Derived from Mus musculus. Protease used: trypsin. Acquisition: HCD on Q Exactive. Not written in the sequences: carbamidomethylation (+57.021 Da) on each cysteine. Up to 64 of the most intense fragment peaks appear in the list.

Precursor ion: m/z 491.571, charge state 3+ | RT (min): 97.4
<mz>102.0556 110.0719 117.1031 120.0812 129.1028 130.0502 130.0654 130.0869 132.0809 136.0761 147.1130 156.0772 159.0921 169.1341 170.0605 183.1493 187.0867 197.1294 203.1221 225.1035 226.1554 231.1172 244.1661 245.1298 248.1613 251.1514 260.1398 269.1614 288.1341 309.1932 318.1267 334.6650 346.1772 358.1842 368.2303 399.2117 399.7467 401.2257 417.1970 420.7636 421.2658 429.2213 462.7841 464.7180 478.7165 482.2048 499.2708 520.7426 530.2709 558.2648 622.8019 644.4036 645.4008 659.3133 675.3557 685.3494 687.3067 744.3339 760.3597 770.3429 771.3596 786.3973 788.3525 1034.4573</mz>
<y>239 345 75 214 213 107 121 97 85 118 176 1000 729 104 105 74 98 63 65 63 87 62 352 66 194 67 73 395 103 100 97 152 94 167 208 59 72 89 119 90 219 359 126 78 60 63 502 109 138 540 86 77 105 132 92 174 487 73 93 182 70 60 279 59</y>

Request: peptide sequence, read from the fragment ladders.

The precursor has m/z 491.571 and charge 3+, which gives a neutral mass of 1471.691 Da.

Reading the y ions from the C-terminus, with water plus a proton (19.018) as the start:
y1 156.0772: +137.0594 = H
y2 269.1614: +113.0842 = L/I
y3 368.2303: +99.0689 = V
y4 499.2708: +131.0405 = M
y5 685.3494: +186.0786 = W
y6 786.3973: +101.0479 = T
MH+ - last y ion: 686.30 = an unresolved gap

b fragments, read from the N-terminus, starting with one proton (1.007):
b 358.1842: +357.1769 = an unresolved gap
b 429.2213: +71.0371 = A
b 558.2648: +129.0435 = E
b 687.3067: +129.0419 = E
b 788.3525: +101.0458 = T

Result: (357.1769 Da)AEETWMVLH, incomplete where a mass is shown. Any L could be I.

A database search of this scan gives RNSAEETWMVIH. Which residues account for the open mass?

357.1769 Da is RNS, whose residues add up to 357.176.
Peptide mass: 1471.688 Da (calculated).

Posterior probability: 99%
Ions assigned:
m/z 102.06: imm(E)
m/z 110.07: imm(H)
m/z 156.08: y1
m/z 159.09: imm(W)
m/z 203.12: internal-MV-CO
m/z 231.12: internal-MV
m/z 251.15: y2-H2O
m/z 260.14: internal-TW-CO
m/z 269.16: y2
m/z 288.13: internal-TW
m/z 318.13: internal-WM
m/z 358.18: b3
m/z 368.23: y3
m/z 401.23: a4
m/z 417.20: internal-WMV
m/z 429.22: b4
m/z 478.72: b8-H2O^2+
m/z 499.27: y4
m/z 530.27: a5
m/z 558.26: b5
m/z 659.31: b11^2+
m/z 685.35: y5
m/z 687.31: b6
m/z 760.36: a7
m/z 770.34: b7-H2O
m/z 786.40: y6
m/z 788.35: b7